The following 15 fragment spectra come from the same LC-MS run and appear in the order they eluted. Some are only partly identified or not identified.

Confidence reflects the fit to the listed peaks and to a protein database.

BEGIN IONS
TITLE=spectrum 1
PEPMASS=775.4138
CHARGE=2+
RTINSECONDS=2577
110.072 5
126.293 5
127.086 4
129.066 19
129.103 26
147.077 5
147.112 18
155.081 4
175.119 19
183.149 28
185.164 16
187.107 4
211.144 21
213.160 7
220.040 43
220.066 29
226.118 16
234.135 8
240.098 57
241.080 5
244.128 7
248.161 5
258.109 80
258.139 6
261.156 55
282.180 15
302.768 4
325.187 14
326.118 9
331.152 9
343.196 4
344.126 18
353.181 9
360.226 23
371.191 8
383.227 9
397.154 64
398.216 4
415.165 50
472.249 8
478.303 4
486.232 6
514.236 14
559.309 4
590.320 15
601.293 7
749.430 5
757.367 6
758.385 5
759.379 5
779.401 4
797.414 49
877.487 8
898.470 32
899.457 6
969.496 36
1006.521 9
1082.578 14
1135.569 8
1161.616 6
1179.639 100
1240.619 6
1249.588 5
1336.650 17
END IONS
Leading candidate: EQLPLATPVESHTK
Estimated probability: 0.99
Intensity explained: 51%
Bond coverage: 10 of 13
Fragment ions: y1 = 147.11, y2 = 248.16, y4 = 472.25, y5 = 601.29, y7 = 797.41, y8 = 898.47, y9 = 969.50, y10 = 1082.58, y11 = 1179.64, y11++ = 590.32, b2 = 258.11, b3 = 371.19, y1-H2O = 129.10, y7-H2O = 779.40, y11-H2O = 1161.62, b2-H2O = 240.10, b2-NH3 = 241.08, b3-H2O = 353.18, a3 = 343.20, int(LP-CO) = 183.15, int(LP) = 211.14, int(PLA) = 282.18, int(PLAT) = 383.23, immonium H = 110.07

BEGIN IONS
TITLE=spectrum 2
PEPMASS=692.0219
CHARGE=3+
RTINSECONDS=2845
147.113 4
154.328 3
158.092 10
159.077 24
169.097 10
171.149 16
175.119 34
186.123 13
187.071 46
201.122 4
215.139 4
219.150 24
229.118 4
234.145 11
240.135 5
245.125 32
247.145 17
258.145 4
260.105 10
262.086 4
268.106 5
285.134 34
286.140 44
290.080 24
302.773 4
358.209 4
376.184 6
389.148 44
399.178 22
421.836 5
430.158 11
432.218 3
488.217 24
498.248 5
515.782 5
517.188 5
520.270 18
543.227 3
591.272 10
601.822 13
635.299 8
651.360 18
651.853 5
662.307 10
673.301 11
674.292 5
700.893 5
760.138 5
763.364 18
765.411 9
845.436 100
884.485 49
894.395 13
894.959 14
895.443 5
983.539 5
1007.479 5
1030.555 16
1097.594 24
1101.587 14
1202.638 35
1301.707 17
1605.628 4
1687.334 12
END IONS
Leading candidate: GEVVC[+57.0215]EVVTAK[+57.0215]PLDASQSK
Estimated probability: 0.75
Lower-ranked matches: something else (prob. 0.25)
Fragment ions: y1 = 147.11, y2 = 234.15, y5 = 520.27, y6 = 635.30, y8 = 845.44, y9 = 1030.56, y9++ = 515.78, y10 = 1101.59, y11 = 1202.64, y11++ = 601.82, y12 = 1301.71, y12++ = 651.36, y13++ = 700.89, y14++ = 765.41, y16++ = 894.96, b2 = 187.07, b3 = 286.14, a2 = 159.08, a3 = 258.15, int(VT) = 201.12, int(EV) = 229.12, int(VC[+57.0215]) = 260.11, int(C[+57.0215]E-CO) = 262.09, int(C[+57.0215]E) = 290.08, int(TAK[+57.0215]) = 358.21, int(VC[+57.0215]E) = 389.15, int(EVVC[+57.0215]) = 488.22

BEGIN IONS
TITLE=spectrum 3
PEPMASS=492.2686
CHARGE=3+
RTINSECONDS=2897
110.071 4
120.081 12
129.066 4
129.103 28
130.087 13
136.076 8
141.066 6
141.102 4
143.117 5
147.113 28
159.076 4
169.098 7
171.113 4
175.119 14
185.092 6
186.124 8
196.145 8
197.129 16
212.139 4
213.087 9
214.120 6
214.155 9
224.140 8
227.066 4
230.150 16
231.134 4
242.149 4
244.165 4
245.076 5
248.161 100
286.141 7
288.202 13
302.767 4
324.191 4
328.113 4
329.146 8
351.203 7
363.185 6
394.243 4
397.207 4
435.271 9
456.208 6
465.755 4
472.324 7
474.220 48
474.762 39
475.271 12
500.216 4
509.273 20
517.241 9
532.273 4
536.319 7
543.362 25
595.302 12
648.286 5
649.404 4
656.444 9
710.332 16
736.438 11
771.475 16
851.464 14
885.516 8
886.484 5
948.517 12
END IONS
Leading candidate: QLVADPDSLK[+57.0215]GFK
Estimated probability: 0.75
Lower-ranked matches: something else (prob. 0.25)
Fragment ions: y1 = 147.11, y3 = 351.20, y4 = 536.32, y5 = 649.40, y6 = 736.44, y7 = 851.46, y8 = 948.52, y8++ = 474.76, y9++ = 532.27, b2 = 242.15, y1-H2O = 129.10, y1-NH3 = 130.09, y8-H2O++ = 465.76, b2-H2O = 224.14, b3-NH3 = 324.19, b4-H2O = 394.24, b5-H2O = 509.27, a2 = 214.16, int(VAD) = 286.14, int(DPD) = 328.11, immonium F = 120.08

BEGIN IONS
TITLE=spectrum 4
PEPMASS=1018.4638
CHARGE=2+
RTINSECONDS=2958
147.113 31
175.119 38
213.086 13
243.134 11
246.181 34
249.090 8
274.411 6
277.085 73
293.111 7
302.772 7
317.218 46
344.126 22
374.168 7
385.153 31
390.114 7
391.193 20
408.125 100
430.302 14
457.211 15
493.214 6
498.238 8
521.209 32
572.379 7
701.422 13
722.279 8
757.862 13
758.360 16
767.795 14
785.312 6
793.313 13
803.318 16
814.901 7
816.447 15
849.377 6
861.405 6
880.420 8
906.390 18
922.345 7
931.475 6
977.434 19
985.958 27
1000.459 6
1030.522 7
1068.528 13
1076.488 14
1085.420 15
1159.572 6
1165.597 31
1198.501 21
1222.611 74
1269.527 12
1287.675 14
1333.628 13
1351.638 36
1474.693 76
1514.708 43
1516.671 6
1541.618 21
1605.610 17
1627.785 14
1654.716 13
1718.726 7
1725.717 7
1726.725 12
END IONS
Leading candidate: M[+15.9949]EMLYEGPHDDEAAIAVK isolated at M+1
Estimated probability: 0.98
Intensity explained: 66%
Bond coverage: 16 of 17
Fragment ions: y1 = 147.11, y2 = 246.18, y3 = 317.22, y4 = 430.30, y6 = 572.38, y7 = 701.42, y8 = 816.45, y9 = 931.48, y10 = 1068.53, y11 = 1165.60, y12 = 1222.61, y13 = 1351.64, y14 = 1514.71, y14++ = 757.86, y15 = 1627.79, b2 = 277.09, b3 = 408.13, b4 = 521.21, b13++ = 767.80, b14 = 1605.61, b14++ = 803.32, b15 = 1718.73, y13-H2O = 1333.63, b2-CH4SO = 213.09, b3-CH4SO = 344.13, b3-H2O = 390.11, b4-CH4SO = 457.21, b14-CH4SO = 1541.62, b15-CH4SO = 1654.72, a2 = 249.09, a4 = 493.21, parent-CH4SO++ = 985.96, int(YE) = 293.11, y14++ isotope = 758.36

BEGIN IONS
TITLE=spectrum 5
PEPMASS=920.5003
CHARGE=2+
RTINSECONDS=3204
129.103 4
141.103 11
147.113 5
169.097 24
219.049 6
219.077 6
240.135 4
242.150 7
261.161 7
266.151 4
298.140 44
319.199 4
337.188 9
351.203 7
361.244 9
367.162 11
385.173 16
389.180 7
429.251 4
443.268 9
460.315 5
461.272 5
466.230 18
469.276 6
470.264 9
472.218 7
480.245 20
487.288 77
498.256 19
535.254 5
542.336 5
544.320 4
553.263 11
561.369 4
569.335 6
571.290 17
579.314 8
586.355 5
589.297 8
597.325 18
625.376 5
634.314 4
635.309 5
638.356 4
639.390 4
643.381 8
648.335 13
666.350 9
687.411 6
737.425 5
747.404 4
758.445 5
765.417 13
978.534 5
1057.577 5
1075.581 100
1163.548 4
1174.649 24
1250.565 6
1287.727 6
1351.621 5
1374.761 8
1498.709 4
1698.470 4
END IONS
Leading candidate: PAPAESIVPGYATVPAATK
Estimated probability: 0.99
Intensity explained: 74%
Bond coverage: 14 of 18
Fragment ions: y1 = 147.11, y3 = 319.20, y5 = 487.29, y6 = 586.36, y7 = 687.41, y8 = 758.45, y10 = 978.53, y11 = 1075.58, y12 = 1174.65, y13 = 1287.73, y14 = 1374.76, b2 = 169.10, b3 = 266.15, b4 = 337.19, b5 = 466.23, b6 = 553.26, b7 = 666.35, b8 = 765.42, y1-H2O = 129.10, y5-H2O = 469.28, y5-NH3 = 470.26, y6-NH3 = 569.34, y11-H2O = 1057.58, y12-NH3++ = 579.31, b6-H2O = 535.25, b7-H2O = 648.34, b8-H2O = 747.40, a2 = 141.10, a7 = 638.36, a8 = 737.43, int(APA) = 240.14, int(PAE) = 298.14, int(PAES) = 385.17, int(PGYA) = 389.18, int(PAESI) = 498.26, int(PGYATV) = 589.30, int(PAESIV) = 597.33

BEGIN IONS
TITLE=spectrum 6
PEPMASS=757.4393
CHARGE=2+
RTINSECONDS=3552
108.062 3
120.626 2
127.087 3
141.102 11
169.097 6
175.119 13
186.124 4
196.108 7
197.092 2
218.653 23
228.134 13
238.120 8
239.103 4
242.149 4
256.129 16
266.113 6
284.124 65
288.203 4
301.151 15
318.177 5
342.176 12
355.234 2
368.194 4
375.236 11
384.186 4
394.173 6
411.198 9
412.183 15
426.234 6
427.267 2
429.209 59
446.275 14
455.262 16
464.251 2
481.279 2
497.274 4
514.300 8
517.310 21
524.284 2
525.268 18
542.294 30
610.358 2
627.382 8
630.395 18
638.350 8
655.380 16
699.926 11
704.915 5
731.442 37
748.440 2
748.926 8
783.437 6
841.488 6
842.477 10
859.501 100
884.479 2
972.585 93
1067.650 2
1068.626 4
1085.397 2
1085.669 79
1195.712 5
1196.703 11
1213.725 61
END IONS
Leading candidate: DK[+57.0215]QLIQTLAASIR
Estimated probability: 0.70
Lower-ranked matches: something else (prob. 0.30)
Fragment ions: y1 = 175.12, y2 = 288.20, y3 = 375.24, y4 = 446.28, y5 = 517.31, y6 = 630.40, y7 = 731.44, y8 = 859.50, y9 = 972.59, y10 = 1085.67, y11 = 1213.73, y12++ = 699.93, b2 = 301.15, b3 = 429.21, b4 = 542.29, b5 = 655.38, b6 = 783.44, b7 = 884.48, y8-H2O = 841.49, y8-NH3 = 842.48, y10-H2O = 1067.65, y11-H2O = 1195.71, y11-NH3 = 1196.70, b2-NH3 = 284.12, b3-H2O = 411.20, b3-NH3 = 412.18, b4-H2O = 524.28, b4-NH3 = 525.27, b5-NH3 = 638.35, a4 = 514.30, a5 = 627.38, parent-H2O++ = 748.44, parent-NH3++ = 748.93, int(QL) = 242.15, int(QLI) = 355.23, int(K[+57.0215]QL) = 427.27

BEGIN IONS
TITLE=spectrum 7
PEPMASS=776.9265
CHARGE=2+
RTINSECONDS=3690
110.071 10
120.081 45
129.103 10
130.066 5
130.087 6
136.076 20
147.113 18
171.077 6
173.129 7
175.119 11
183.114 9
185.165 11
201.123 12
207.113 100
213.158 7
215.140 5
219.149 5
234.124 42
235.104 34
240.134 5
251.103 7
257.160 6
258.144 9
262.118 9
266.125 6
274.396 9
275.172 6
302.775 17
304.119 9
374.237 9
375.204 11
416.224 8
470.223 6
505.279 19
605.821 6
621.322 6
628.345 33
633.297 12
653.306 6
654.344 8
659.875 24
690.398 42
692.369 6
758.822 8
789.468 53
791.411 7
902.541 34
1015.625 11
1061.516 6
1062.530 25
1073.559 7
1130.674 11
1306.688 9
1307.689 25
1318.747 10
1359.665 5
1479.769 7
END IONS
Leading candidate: SFSTDLLVK[+57.0215]MVQK
Estimated probability: 0.75
Lower-ranked matches: something else (prob. 0.25)
Fragment ions: y1 = 147.11, y2 = 275.17, y3 = 374.24, y4 = 505.28, y5 = 690.40, y6 = 789.47, y7 = 902.54, y8 = 1015.63, y9 = 1130.67, y11 = 1318.75, y11++ = 659.88, b2 = 235.10, y1-H2O = 129.10, y1-NH3 = 130.09, y2-H2O = 257.16, y2-NH3 = 258.14, b6-H2O = 633.30, a2 = 207.11, int(LV-CO) = 185.17, int(LV) = 213.16, immonium F = 120.08

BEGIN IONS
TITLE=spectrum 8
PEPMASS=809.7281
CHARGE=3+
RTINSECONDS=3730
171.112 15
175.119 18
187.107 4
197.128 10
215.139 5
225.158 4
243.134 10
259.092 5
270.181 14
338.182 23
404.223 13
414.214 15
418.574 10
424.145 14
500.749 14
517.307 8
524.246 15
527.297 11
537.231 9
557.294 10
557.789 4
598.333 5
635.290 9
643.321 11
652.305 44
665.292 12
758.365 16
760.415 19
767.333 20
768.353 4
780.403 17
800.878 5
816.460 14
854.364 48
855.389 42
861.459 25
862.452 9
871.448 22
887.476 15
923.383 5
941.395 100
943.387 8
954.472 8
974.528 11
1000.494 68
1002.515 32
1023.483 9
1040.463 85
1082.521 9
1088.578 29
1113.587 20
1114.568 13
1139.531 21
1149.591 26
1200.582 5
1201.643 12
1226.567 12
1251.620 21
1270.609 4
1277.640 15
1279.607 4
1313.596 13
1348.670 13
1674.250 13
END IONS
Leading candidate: LYHIAC[+57.0215]LEISSVVSSDQGEYR isolated at M+1
Estimated probability: 0.99
Intensity explained: 52%
Bond coverage: 17 of 20
Fragment ions: y1 = 175.12, y2 = 338.18, y4 = 524.25, y5 = 652.31, y6 = 767.33, y7 = 854.36, y8 = 941.40, y9 = 1040.46, y10 = 1139.53, y11 = 1226.57, y12 = 1313.60, b3 = 414.21, b4 = 527.30, b5 = 598.33, b6 = 758.37, b7 = 871.45, b8 = 1000.49, b8++ = 500.75, b9++ = 557.29, y8-H2O = 923.38, int(SV) = 187.11, int(LE-CO) = 215.14, int(LE) = 243.13

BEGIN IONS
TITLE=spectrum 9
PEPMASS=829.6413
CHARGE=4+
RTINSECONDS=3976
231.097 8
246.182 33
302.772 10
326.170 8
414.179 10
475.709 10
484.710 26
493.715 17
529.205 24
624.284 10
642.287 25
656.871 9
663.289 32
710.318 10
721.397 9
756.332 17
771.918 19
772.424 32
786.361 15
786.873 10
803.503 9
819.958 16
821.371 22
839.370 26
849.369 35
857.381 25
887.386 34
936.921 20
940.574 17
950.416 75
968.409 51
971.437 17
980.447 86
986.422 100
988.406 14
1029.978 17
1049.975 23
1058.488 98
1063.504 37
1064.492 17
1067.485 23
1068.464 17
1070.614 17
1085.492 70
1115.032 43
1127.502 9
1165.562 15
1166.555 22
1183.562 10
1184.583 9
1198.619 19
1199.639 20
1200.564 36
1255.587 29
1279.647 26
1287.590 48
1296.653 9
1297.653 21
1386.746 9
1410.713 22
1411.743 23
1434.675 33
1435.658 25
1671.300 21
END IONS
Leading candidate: EFHDINTEVLGVSVDSHFSHLTWC[+57.0215]NVDR isolated at M+2
Estimated probability: 0.99
Intensity explained: 68%
Bond coverage: 19 of 27
Fragment ions: y5 = 663.29, y6 = 849.37, y7 = 950.42, y7++ = 475.71, y8 = 1063.50, y9 = 1200.56, y10 = 1287.59, y12++ = 786.36, y14++ = 887.39, y15++ = 936.92, y16++ = 980.45, y17++ = 1029.98, y18++ = 1058.49, y19++ = 1115.03, b3 = 414.18, b4 = 529.21, b5 = 642.29, b6 = 756.33, b7 = 857.38, b8 = 986.42, b8++ = 493.72, b9 = 1085.49, b11 = 1255.59, y13-NH3++ = 821.37, y16-H2O++ = 971.44, y18-NH3++ = 1049.98, b5-H2O = 624.28, b7-H2O = 839.37, b8-H2O = 968.41, b8-H2O++ = 484.71, b9-H2O = 1067.49, b9-NH3 = 1068.46, int(TE) = 231.10

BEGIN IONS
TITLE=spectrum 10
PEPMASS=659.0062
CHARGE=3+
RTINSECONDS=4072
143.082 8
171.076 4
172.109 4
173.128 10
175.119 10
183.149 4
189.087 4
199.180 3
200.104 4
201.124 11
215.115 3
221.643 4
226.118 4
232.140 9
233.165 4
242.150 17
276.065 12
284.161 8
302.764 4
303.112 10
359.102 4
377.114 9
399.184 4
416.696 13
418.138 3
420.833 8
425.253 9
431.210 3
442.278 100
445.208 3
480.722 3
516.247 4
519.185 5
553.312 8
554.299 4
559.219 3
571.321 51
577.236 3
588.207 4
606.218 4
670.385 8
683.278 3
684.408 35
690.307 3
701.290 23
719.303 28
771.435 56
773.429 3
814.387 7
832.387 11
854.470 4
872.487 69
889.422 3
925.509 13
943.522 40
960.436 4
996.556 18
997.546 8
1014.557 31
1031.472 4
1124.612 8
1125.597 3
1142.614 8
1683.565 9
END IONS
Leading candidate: AAC[+57.0215]DTSLLQAATSLEPIGR isolated at M+1
Estimated probability: 0.99
Intensity explained: 86%
Bond coverage: 16 of 18
Fragment ions: y1 = 175.12, y2 = 232.14, y4 = 442.28, y4++ = 221.64, y5 = 571.32, y6 = 684.41, y7 = 771.44, y8 = 872.49, y9 = 943.52, y10 = 1014.56, y11 = 1142.61, b2 = 143.08, b3 = 303.11, b4 = 418.14, b5 = 519.19, b6 = 606.22, b7 = 719.30, b8 = 832.39, b9 = 960.44, b10 = 1031.47, y2-NH3 = 215.12, y4-NH3 = 425.25, y5-H2O = 553.31, y5-NH3 = 554.30, y8-H2O = 854.47, y9-H2O = 925.51, y10-H2O = 996.56, y11-H2O = 1124.61, y11-NH3 = 1125.60, b6-H2O = 588.21, b7-H2O = 701.29, int(TS-H2O) = 171.08, int(QA-CO) = 172.11, int(SL-CO) = 173.13, int(TS) = 189.09, int(QA) = 200.10, int(SL) = 201.12, int(LQ) = 242.15, int(C[+57.0215]D) = 276.07, int(C[+57.0215]DT-H2O) = 359.10, int(C[+57.0215]DT) = 377.11, int(TSLE) = 431.21

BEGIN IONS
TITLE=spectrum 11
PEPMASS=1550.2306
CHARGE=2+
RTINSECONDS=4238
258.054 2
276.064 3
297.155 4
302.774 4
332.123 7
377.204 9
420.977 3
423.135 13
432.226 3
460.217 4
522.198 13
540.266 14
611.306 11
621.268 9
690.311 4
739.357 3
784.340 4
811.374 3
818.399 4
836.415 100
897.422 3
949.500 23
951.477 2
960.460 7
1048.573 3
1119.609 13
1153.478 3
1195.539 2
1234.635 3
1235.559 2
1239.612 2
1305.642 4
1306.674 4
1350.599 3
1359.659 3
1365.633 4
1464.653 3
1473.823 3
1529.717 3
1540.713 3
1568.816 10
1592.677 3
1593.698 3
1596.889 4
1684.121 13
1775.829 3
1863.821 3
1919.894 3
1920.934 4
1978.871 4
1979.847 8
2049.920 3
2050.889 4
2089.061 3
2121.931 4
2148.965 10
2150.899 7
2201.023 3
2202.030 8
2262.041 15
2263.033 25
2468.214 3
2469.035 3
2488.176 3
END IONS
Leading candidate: DC[+57.0215]FVVYIGSHGDNGASIADAVLPGAAYTEK isolated at M+2
Estimated probability: 0.70
Lower-ranked matches: DC[+57.0215]FVVYIGSHGDN[+0.9840]GASIADAVLPGAAYTEK isolated at M+1 (prob. 0.30)
The 1 Da shift has two readings: isotope or deamidation.
Fragment ions, taking the likeliest candidate: y3 = 377.20, y4 = 540.27, y5 = 611.31, y7 = 739.36, y8 = 836.42, y9 = 949.50, y10 = 1048.57, y11 = 1119.61, y12 = 1234.64, y20++ = 960.46, y23 = 2201.02, b2 = 276.06, b3 = 423.14, b4 = 522.20, b5 = 621.27, b6 = 784.34, b7 = 897.42, b11 = 1235.56, b12 = 1350.60, b15 = 1592.68, b18 = 1863.82, b19 = 1978.87, b20 = 2049.92, b21 = 2148.97, b22 = 2262.04, y8-H2O = 818.40, y20-H2O++ = 951.48, b2-H2O = 258.05, parent-NH3++ = 1540.71, int(PGAA) = 297.16, int(PGAAY) = 460.22, y23 isotope = 2202.03, b22 isotope = 2263.03

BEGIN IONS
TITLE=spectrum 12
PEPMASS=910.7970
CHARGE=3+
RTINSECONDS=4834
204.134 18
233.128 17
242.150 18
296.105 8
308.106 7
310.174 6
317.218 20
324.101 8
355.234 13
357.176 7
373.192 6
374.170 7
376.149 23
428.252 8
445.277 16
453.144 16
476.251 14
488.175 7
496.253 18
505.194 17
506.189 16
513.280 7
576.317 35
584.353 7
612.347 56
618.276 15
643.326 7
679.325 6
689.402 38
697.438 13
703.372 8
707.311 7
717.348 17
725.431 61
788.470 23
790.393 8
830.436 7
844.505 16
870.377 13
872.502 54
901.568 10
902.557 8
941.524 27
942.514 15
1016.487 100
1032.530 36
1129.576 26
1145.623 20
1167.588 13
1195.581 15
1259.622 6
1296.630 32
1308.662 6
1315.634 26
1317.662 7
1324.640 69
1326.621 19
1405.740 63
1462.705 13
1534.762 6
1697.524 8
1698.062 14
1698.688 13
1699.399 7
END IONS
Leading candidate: RNELVLFC[+57.0215]YEPYDELVLMQLGK isolated at M+1
Estimated probability: 0.99
Intensity explained: 59%
Bond coverage: 13 of 21
Fragment ions: y2 = 204.13, y3 = 317.22, y4 = 445.28, y5 = 576.32, y6 = 689.40, y7 = 788.47, y10 = 1145.62, y12 = 1405.74, y12++ = 703.37, b4 = 513.28, b5 = 612.35, b6 = 725.43, b7 = 872.50, b8 = 1032.53, b10 = 1324.64, y4-NH3 = 428.25, b4-NH3 = 496.25, a5 = 584.35, a6 = 697.44, a7 = 844.51, int(QL) = 242.15, int(C[+57.0215]Y-CO) = 296.11, int(FC[+57.0215]) = 308.11, int(C[+57.0215]Y) = 324.10, int(NEL) = 357.18, int(LMQ) = 373.19, int(PYD) = 376.15, int(C[+57.0215]YE) = 453.14, int(EPYD) = 505.19, int(PYDEL) = 618.28, int(PYDELV) = 717.35

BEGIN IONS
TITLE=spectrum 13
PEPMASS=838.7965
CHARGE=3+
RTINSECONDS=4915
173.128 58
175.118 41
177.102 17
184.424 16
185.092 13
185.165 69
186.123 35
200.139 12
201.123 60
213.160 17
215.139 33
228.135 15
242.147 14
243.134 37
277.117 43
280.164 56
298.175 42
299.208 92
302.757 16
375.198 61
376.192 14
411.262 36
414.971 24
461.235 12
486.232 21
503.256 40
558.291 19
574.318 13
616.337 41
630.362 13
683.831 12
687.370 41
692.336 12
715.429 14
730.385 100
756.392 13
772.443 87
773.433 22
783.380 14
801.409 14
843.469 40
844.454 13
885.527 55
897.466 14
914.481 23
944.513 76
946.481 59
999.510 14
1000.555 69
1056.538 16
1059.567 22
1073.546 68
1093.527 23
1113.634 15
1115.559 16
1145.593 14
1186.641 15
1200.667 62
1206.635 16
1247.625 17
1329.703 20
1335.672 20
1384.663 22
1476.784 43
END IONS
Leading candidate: VLPSLLFENLNSLETLNLQNNK isolated at M+1
Estimated probability: 0.80
Lower-ranked matches: something else (prob. 0.20)
Fragment ions: y3 = 375.20, y4 = 503.26, y5 = 616.34, y6 = 730.39, y7 = 843.47, y8 = 944.51, y9 = 1073.55, y10 = 1186.64, b2 = 213.16, y4-NH3 = 486.23, y9-NH3 = 1056.54, a2 = 185.17, int(LPS-H2O) = 280.16, int(LPS) = 298.18, int(LPSL) = 411.26, int(PSLLFE) = 687.37

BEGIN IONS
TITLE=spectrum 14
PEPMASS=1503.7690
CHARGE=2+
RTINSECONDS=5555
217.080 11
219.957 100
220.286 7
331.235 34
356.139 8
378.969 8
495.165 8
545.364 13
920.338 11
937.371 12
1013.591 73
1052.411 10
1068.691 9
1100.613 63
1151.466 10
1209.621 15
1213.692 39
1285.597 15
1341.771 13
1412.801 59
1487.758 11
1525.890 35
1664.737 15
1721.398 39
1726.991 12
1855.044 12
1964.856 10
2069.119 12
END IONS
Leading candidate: DLSEYDDVDVESLLAQLSPEEITILAK isolated at M+1
Estimated probability: 0.90
Intensity explained: 62%
Bond coverage: 11 of 26
Fragment ions: y3 = 331.24, y5 = 545.36, y9 = 1013.59, y10 = 1100.61, y11 = 1213.69, y12 = 1341.77, y13 = 1412.80, y14 = 1525.89, y17 = 1855.04, y19 = 2069.12, b8 = 937.37, b9 = 1052.41, b10 = 1151.47, b15 = 1664.74, int(SE) = 217.08

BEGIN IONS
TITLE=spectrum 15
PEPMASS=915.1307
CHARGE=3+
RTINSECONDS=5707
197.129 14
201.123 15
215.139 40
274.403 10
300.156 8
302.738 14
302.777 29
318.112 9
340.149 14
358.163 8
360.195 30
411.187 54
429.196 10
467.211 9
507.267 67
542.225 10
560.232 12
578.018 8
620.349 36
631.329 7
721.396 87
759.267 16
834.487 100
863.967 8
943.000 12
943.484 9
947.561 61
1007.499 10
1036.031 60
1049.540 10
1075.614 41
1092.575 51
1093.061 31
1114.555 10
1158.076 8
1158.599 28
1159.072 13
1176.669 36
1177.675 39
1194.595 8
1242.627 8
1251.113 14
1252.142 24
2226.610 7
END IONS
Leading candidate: unidentified

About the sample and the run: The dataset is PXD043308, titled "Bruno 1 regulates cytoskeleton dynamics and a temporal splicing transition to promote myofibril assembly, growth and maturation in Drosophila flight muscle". The sample originates from Drosophila melanogaster. The proteins had been digested by trypsin. Instrument: Q Exactive HF (fragmentation by HCD).